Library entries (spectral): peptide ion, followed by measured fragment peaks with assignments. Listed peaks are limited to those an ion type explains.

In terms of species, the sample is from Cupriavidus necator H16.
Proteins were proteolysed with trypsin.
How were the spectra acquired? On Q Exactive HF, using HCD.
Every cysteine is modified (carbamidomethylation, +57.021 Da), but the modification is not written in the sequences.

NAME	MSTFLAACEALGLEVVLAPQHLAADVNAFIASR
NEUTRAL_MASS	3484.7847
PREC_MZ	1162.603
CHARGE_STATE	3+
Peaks
297.156 ... 11 "int. APQ",
302.117 ... 19 "b3-H2O",
439.201 ... 9 "a4",
449.186 ... 13 "b4-H2O",
449.240 ... 11 "int. STFL",
467.196 ... 9 "b4",
805.425 ... 25 "y15²⁺",
840.946 ... 13 "y16²⁺",
877.492 ... 18 "y8",
897.484 ... 9 "y17²⁺",
1061.078 ... 12 "y20²⁺",
1063.555 ... 10 "y10",
1134.589 ... 25 "y11",
1146.132 ... 31 "y22²⁺",
1146.632 ... 49 "y22²⁺ isotope",
1238.190 ... 17 "y24²⁺",
1247.678 ... 13 "y12",
1302.721 ... 11 "y25²⁺",
1382.728 ... 33 "y26²⁺",
1418.246 ... 30 "y27²⁺",
1418.747 ... 60 "y27²⁺ isotope",
1453.765 ... 31 "y28²⁺",
1454.264 ... 62 "y28²⁺ isotope",
1609.847 ... 100 "y15",
1680.885 ... 34 "y16",
1793.966 ... 21 "y17",
1893.039 ... 14 "y18"
$$$$
Probability correct: 99%

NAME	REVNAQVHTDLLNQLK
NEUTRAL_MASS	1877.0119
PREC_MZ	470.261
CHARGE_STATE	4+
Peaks
147.113 ... 12 "y1",
229.119 ... 21 "int. EV",
243.109 ... 23 "int. NQ",
260.197 ... 15 "y2",
286.152 ... 18 "b2",
356.193 ... 12 "int. LNQ",
357.223 ... 13 "a3",
371.229 ... 11 "y3-NH3",
385.219 ... 30 "b3",
467.747 ... 11 "b8²⁺",
485.272 ... 16 "y4-NH3",
499.262 ... 34 "b4",
502.299 ... 67 "y4",
541.304 ... 10 "y9²⁺",
566.778 ... 19 "b10-H2O²⁺",
567.272 ... 58 "b10-NH3²⁺",
570.300 ... 11 "b5",
575.784 ... 100 "b10²⁺",
615.383 ... 16 "y5",
623.814 ... 17 "b11-NH3²⁺",
632.325 ... 28 "b11²⁺",
797.426 ... 15 "b7",
944.541 ... 12 "y8"
$$$$
Probability correct: 99%

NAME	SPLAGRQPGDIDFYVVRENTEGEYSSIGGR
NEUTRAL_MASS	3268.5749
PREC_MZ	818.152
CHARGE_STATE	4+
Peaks
289.162 ... 19 "y3",
298.176 ... 33 "b3",
369.212 ... 19 "b4",
489.278 ... 30 "y5",
490.250 ... 25 "b10²⁺",
576.310 ... 48 "y6",
604.307 ... 27 "b12²⁺",
710.395 ... 18 "b7",
739.374 ... 37 "y7",
827.394 ... 26 "y15²⁺",
876.928 ... 45 "y16²⁺",
925.437 ... 31 "y9",
958.460 ... 72 "y17²⁺",
967.797 ... 48 "y26³⁺",
979.496 ... 33 "b10",
991.477 ... 100 "y27³⁺",
1029.171 ... 67 "y28³⁺",
1031.995 ... 61 "y18²⁺",
1089.507 ... 68 "y19²⁺",
1146.050 ... 19 "y20²⁺",
1207.606 ... 20 "b12",
1266.111 ... 30 "b23²⁺"
$$$$
Probability correct: 99%

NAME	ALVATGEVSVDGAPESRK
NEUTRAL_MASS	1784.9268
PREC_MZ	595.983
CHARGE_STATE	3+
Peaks
143.118 ... 13 "int. VA-CO",
157.134 ... 79 "a2",
171.113 ... 14 "int. VA",
185.128 ... 100 "b2",
272.161 ... 8 "int. VAT",
284.197 ... 27 "b3",
288.119 ... 11 "int. TGE",
308.674 ... 11 "y5²⁺",
359.157 ... 8 "int. ATGE",
390.247 ... 9 "y3",
523.268 ... 9 "y10²⁺",
572.801 ... 12 "y11²⁺",
616.342 ... 36 "y5",
665.834 ... 24 "y13²⁺",
716.357 ... 34 "y14²⁺",
742.870 ... 10 "y15-H2O²⁺",
744.401 ... 32 "y7",
751.876 ... 39 "y15²⁺",
801.410 ... 31 "y16²⁺",
859.427 ... 38 "y8",
958.495 ... 16 "y9",
1045.527 ... 38 "y10",
1144.596 ... 13 "y11"
$$$$
Probability correct: 99%